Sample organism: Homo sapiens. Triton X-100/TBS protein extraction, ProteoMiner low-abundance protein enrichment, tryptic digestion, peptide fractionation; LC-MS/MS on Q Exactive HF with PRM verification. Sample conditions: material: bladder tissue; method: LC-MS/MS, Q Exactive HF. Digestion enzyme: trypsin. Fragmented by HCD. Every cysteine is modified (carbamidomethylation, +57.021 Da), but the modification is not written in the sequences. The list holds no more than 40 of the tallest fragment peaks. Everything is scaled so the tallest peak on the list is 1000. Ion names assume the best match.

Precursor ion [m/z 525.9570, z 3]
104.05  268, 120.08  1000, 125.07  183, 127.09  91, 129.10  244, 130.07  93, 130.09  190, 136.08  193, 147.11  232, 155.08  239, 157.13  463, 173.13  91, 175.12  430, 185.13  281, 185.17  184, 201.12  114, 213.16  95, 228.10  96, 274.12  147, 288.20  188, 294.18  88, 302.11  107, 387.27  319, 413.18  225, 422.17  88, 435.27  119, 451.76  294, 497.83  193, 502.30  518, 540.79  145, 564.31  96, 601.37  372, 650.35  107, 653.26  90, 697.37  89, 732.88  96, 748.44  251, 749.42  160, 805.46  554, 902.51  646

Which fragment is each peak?
y1 at 175.12 | y2 at 288.20 | y3 at 387.27 | y4 at 502.30 | y5 at 601.37 | y6 at 748.44 | y7 at 805.46 | y8 at 902.51 | y8²⁺ at 451.76 | b2 at 185.13 | a2 at 157.13 | int. PG-CO at 127.09 | int. PG at 155.08 | int. SL-CO at 173.13 | int. VI-CO at 185.17 | int. SL at 201.12 | int. VI at 213.16 | immonium M at 104.05 | immonium F at 120.08

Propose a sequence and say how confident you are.
ALMTGSLPGFVDVIR
Posterior probability: 99%

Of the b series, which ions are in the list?
b2.

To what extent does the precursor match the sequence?
Expected m/z 525.9570; deviation +0.1 ppm.

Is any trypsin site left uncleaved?
The peptide contains none.